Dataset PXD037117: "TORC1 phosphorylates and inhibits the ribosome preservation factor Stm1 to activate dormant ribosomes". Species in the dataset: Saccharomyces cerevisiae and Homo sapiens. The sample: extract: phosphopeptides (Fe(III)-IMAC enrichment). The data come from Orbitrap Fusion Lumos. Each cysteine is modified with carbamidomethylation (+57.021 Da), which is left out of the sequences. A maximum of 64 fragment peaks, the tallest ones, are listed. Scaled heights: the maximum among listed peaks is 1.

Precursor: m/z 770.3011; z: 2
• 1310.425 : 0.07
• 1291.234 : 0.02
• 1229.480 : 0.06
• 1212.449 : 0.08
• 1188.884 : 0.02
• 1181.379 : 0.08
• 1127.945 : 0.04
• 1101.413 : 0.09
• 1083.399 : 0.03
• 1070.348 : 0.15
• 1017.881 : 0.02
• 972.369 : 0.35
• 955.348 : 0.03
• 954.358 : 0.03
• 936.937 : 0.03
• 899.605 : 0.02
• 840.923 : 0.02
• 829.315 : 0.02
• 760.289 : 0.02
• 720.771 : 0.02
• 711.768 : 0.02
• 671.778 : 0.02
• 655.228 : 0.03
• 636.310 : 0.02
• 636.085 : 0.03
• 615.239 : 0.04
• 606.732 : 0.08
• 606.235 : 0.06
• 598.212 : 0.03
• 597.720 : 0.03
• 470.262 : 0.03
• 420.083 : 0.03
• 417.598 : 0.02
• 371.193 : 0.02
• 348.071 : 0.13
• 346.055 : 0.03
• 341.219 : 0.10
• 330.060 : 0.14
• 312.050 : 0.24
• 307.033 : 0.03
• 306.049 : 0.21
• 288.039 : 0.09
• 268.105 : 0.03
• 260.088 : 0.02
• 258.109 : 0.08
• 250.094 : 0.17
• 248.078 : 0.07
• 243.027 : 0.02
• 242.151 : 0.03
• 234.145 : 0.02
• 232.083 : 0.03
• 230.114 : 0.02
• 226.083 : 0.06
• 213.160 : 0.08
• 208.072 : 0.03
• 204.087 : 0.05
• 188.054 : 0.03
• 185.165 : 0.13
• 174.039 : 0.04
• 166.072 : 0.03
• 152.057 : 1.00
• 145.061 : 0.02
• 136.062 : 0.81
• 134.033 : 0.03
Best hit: VLQEPDRDNDDS[Phospho]G [99%]
PTMs: phosphorylation on S12
Molecular formula: C57H91N18O30P
Error: -0.6 ppm
Share of listed intensity explained: 25%
Order taken from the database: P5-G13
Annotation: 145.061 (y2-H3PO4) | 185.165 (a2) | 213.160 (b2) | 260.088 (y3-H3PO4) | 341.219 (b3) | 371.193 (int. LQE) | 470.262 (b4) | 615.239 (y11-H3PO4++) | 655.228 (y11-H2O++) | 671.778 (y12-H3PO4++) | 711.768 (y12-H2O++) | 720.771 (y12++) | 760.289 (y7-H3PO4) | 972.369 (y9-H3PO4) | 1070.348 (y9) | 1101.413 (y10-H3PO4) | 1181.379 (y10-H2O) | 1229.480 (y11-H3PO4) | 1310.425 (y11-NH3)